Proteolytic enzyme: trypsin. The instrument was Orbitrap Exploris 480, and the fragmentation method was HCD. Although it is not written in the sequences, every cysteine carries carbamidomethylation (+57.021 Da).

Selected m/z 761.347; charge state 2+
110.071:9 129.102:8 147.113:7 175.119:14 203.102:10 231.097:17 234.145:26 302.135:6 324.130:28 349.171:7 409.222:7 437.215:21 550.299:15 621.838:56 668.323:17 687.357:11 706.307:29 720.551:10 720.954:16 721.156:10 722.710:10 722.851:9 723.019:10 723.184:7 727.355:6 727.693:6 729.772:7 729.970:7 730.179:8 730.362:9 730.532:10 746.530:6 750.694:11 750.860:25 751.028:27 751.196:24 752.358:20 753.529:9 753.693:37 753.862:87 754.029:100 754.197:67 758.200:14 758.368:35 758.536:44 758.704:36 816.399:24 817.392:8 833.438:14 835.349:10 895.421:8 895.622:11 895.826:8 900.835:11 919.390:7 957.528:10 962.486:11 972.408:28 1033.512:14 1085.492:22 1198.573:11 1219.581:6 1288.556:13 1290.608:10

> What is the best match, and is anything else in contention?
- GEHLLHEPMEDSK | highly likely, 90%

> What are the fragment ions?
- 110.071: imm. H
- 129.102: y1-H2O
- 147.113: y1
- 234.145: y2
- 324.130: b3
- 349.171: y3
- 409.222: a4
- 437.215: b4
- 550.299: b5
- 668.323: y11(2+)
- 687.357: b6
- 706.307: y6
- 816.399: b7
- 835.349: y7
- 972.408: y8
- 1085.492: y9
- 1198.573: y10
- 1288.556: b11

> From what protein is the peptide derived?
Utrophin (Utrn, E9Q6R7), residues 1816 to 1828.

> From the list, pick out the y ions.
y1, y2, y3, y6, y7, y8, y9, y10 and y11.

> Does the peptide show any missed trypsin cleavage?
The peptide contains none.

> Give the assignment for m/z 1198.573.
The signal at m/z 1198.573 is annotated y10: the last 10 residues (LLHEPMEDSK), charge 1+.